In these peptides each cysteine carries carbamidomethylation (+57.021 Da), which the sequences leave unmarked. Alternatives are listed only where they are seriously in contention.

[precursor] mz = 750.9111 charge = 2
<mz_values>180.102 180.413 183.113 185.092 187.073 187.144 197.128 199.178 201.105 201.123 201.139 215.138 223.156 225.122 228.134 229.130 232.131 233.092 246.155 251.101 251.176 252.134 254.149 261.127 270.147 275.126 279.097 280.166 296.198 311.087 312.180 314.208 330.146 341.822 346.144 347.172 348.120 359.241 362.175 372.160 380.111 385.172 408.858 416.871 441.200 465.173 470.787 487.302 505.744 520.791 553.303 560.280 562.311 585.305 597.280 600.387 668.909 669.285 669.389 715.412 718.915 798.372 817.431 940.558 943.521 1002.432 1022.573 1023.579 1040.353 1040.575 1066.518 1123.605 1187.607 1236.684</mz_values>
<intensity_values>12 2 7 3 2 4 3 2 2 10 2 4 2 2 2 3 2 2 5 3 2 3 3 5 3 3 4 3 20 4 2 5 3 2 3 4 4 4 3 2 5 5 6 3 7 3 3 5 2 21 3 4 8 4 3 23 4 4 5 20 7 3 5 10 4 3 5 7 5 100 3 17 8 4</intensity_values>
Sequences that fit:
1. VTIM[Oxidation]PK[Succinyl]DIQLAR (90%)
Mods: oxidation on M4 and succinylation on K6
Chemical formula: C65H113N17O21S
Theoretical neutral mass: 1499.8018 Da
Precursor mass error: +3.9 ppm
Share of listed intensity explained: 62%
Backbone bonds with an ion: 9 of 11
Stretches of unproven order: V1-T2, A11-R12
Peak annotations: 183.113: b2-H2O, 187.144: int. TI-CO, 197.128: int. TI-H2O, 201.123: b2, 215.138: int. TI, 229.130: y2-NH3, 246.155: y2, 261.127: int. IM[Oxidation], 296.198: b3-H2O, 314.208: b3, 359.241: y3, 362.175: int. TIM[Oxidation], 441.200: int. PK[Succinyl]D, 487.302: y4, 520.791: y8++, 585.305: y9-H2O++, 600.387: y5, 715.412: y6, 718.915: parent-CH4SO++, 943.521: y7, 1022.573: y8-H2O, 1040.575: y8, 1123.605: y9-CH4SO, 1187.607: y9

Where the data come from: The sample was sourced from Homo sapiens. Formaldehyde crosslinking, nuclei isolation, urea/SDS washes of chromatin, sonication to 200 bp, streptavidin agarose pull-down of biotinylated dCas9, trypsin digestion; label-free LC-MS/MS on a Q Exactive. Sample details: strain: HEK293 stably expressing dCas9BAP and BirA; material: crosslinked chromatin; treatment: DSE guide RNA (G3); time: 24 h after guide transfection; extract: streptavidin pull-down of biotinylated dCas9. Enzyme: trypsin. The measurements used Q Exactive as the mass spectrometer and HCD for fragmentation.